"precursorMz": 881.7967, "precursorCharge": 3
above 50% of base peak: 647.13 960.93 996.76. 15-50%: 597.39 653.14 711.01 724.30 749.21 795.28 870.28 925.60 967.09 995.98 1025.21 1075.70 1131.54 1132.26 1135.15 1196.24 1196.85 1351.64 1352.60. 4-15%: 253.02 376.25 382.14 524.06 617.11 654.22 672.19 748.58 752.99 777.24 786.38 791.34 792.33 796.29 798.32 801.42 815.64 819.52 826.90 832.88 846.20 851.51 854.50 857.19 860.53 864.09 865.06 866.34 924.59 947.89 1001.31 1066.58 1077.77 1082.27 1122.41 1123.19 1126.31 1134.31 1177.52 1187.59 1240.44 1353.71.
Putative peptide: [TMT6plex]-LLPGVTVHFVPDC[Carbamidomethyl]LAAAGTIESM[Oxidation]
Est. probability: 99%
Could also be: n/a
Mods: a TMT 6/10/11-plex tag on the N-terminus, carbamidomethylation on C13 and oxidation on M23 | Calculated mass: 2642.3651 Da | Bonds covered: 11 of 22 | Taxon: Paratrimastix pyriformis | Precursor neutral mass: 2642.368 Da | Peptide ends: one end was not made by the enzyme
Marked peaks:
m/z 647.13: b10²⁺
m/z 960.93: b16²⁺
m/z 995.98: b17²⁺
m/z 653.14: y6
m/z 1196.24: b21²⁺
m/z 1131.54: b20²⁺
m/z 795.28: y8
m/z 724.30: y7
m/z 597.39: b9²⁺
m/z 1351.64: y13
m/z 524.06: b8²⁺
m/z 752.99: b12²⁺
m/z 382.14: y3
m/z 832.88: b13²⁺
m/z 654.22: y6 M+1
m/z 866.34: y9
m/z 796.29: y8 M+1
m/z 777.24: y8-H2O
m/z 253.02: y2

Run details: Derived from Paratrimastix pyriformis. Conditions of this sample: material: cells; tmt channels: differential centrifugation subcellular fractions (LOPIT). The proteins had been digested by trypsin. How were the spectra acquired? On Orbitrap Fusion, using CID. Expect fragment mass errors of up to 0.5 m/z.